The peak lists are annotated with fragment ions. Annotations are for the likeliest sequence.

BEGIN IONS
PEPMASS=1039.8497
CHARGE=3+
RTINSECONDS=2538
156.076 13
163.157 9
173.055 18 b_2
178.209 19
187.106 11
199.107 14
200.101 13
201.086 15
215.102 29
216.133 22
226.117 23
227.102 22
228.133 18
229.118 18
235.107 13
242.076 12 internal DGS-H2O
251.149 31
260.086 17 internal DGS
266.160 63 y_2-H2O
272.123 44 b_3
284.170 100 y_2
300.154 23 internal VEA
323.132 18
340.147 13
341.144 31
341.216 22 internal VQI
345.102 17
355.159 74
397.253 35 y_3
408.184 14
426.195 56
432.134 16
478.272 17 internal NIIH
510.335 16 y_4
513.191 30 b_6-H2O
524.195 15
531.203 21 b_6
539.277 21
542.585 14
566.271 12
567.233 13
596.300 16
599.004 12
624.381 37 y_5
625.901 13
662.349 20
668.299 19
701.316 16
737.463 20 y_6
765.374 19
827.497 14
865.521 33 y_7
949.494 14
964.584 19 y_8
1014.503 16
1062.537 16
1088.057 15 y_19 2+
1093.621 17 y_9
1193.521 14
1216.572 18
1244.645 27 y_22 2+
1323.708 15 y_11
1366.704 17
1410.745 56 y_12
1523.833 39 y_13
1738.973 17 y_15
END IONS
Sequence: GDVDGSVEALSDSFSKLSTEEVQINIIHK (99%)
Modified residues: none
Elemental formula: C134H217N35O50
Matched intensity: 47%
Cleavages seen: 17 of 28
Precursor neutral mass: 3116.527 Da
Stretches of unproven order: G1-D2, D4-S6, E8-L10, S11-F14, S15-K16, T19-E20, H28-K29

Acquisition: The sample was taken from Flavobacterium johnsoniae UW101. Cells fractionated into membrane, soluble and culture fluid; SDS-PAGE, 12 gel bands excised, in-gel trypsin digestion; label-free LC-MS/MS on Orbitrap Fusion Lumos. Recorded for this sample: strain: UW101; material: soluble fraction; extract: SDS-PAGE gel bands, trypsin digest. Peptides were generated by digestion with trypsin. Acquired on Orbitrap Fusion Lumos.